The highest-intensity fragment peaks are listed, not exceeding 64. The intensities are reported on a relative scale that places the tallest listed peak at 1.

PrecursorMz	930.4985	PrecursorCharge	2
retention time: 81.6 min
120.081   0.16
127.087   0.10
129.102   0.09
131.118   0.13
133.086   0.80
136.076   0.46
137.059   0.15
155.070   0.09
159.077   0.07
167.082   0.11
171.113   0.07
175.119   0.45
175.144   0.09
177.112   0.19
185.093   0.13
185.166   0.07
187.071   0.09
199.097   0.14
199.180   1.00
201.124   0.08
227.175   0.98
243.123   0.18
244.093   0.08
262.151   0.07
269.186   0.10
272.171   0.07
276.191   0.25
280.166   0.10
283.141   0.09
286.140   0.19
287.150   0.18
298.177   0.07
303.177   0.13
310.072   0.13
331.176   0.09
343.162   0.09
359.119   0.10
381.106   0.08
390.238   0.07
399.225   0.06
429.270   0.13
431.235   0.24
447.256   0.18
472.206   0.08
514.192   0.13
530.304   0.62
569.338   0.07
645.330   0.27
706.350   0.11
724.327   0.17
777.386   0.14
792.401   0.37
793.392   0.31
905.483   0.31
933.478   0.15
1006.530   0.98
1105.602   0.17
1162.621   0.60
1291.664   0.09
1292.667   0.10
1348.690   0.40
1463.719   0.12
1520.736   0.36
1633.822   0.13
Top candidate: LLLGN[Deamidated]GEGVTLFDVQQR (99%)
Molecular formula: C82H134N22O27
Precursor mass error: +1.9 ppm
Explained intensity: 60%
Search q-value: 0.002
Residues whose order the peaks leave open: none
Identified fragments: immonium F = 120.08, internal-GE-28 = 159.08, internal-LG = 171.11, y1 = 175.12, internal-GE = 187.07, a2 = 199.18, internal-VT = 201.12, b2 = 227.18, internal-GEG = 244.09, internal-LGN[Deamidated] = 286.14, y2 = 303.18, internal-DVQ = 343.16, internal-GN[Deamidated]GE = 359.12, internal-LLGN[Deamidated] = 399.23, y3 = 431.24, y4 = 530.30, y5 = 645.33, y6 = 792.40, y7 = 905.48, y8 = 1006.53, y9 = 1105.60, y10 = 1162.62, y11 = 1291.66, y11 13C = 1292.67, y12 = 1348.69, y13 = 1463.72, y14 = 1520.74, y15 = 1633.82

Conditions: For digestion, trypsin was used.